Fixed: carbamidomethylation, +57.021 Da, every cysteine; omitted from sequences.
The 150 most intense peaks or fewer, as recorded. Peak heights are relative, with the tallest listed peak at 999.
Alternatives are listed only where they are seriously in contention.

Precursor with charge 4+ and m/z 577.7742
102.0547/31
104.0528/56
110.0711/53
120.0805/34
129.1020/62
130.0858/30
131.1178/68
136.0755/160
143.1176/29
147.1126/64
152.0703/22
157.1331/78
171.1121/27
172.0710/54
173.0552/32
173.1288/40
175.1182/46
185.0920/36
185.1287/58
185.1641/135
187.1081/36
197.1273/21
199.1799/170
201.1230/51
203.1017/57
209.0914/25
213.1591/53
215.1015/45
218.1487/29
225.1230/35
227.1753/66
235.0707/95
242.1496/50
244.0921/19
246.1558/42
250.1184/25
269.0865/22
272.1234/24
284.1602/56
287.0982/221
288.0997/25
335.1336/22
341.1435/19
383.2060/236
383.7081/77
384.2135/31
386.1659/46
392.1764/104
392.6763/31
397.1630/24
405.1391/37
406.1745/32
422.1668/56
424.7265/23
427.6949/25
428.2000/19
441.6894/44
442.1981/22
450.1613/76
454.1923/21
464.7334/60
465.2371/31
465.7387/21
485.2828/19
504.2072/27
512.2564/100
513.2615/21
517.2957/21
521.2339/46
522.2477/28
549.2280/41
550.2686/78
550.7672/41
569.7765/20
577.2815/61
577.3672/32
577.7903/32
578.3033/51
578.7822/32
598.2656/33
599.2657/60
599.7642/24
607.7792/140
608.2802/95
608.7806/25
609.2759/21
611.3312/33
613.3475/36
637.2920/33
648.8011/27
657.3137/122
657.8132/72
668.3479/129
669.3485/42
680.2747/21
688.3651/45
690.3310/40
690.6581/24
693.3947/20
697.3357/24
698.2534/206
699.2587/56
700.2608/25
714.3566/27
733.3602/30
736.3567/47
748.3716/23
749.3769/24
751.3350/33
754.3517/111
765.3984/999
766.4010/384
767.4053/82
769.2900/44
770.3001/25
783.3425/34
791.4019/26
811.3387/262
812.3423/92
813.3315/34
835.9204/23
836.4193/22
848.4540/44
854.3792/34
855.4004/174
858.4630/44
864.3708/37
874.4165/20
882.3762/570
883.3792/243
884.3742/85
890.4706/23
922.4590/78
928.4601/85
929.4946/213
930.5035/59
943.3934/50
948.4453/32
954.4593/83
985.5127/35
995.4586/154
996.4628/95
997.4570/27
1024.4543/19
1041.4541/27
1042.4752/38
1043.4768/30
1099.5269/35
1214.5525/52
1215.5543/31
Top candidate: AMGHGDEIAIVDGNYPGVEHAR - 0.99
Calculated monoisotopic mass: 2307.0702 Da; Measured neutral mass: 2307.068 Da; Order taken from the database: A1-H4, G5-E7, G13-N14, E19-H20
Annotation: 102.0547 = E immonium | 104.0528 = M immonium | 110.0711 = H immonium | 136.0755 = Y immonium | 157.1331 = int. IA-CO | 172.0710 = int. GN | 173.0552 = int. GD | 175.1182 = y1 | 185.1287 = int. IA | 185.1641 = int. IV-CO | 187.1081 = int. VD-CO | 213.1591 = int. IV | 215.1015 = int. VD | 246.1558 = y2 | 272.1234 = int. VDG | 287.0982 = int. DGN | 288.0997 = int. DGN M+1 | 335.1336 = int. GNY | 383.2060 = y7++ | 383.7081 = y7++ M+1 | 384.2135 = y7++ M+2 | 386.1659 = int. VDGN | 397.1630 = b4 | 406.1745 = b8++ | 441.6894 = b9++ | 450.1613 = int. DGNY | 464.7334 = y8++ | 465.2371 = y8++ M+1 | 465.7387 = y8++ M+2 | 512.2564 = y4 | 513.2615 = y4 M+1 | 550.2686 = y10++ | 550.7672 = y10++ M+1 | 599.2657 = y11-NH3++ | 599.7642 = y11-NH3++ M+1 | 607.7792 = y11++ | 608.2802 = y11++ M+1 | 608.7806 = y11++ M+2 | 611.3312 = y5 | 648.8011 = y12-NH3++ | 657.3137 = y12++ | 657.8132 = y12++ M+1 | 668.3479 = y6 | 669.3485 = y6 M+1 | 698.2534 = b7 | 699.2587 = b7 M+1 | 700.2608 = b7 M+2 | 748.3716 = y7-NH3 | 749.3769 = y14++ | 765.3984 = y7 | 766.4010 = y7 M+1 | 767.4053 = y7 M+2 | 783.3425 = a8 | 811.3387 = b8 | 812.3423 = b8 M+1 | 854.3792 = a9 | 864.3708 = b9-H2O | 882.3762 = b9 | 883.3792 = b9 M+1 | 928.4601 = y8 | 995.4586 = b10 | 996.4628 = b10 M+1 | 1099.5269 = y10 | 1214.5525 = y11 | 1215.5543 = y11 M+1

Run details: Protease used: trypsin. Measured on Orbitrap Exploris 480 (HCD).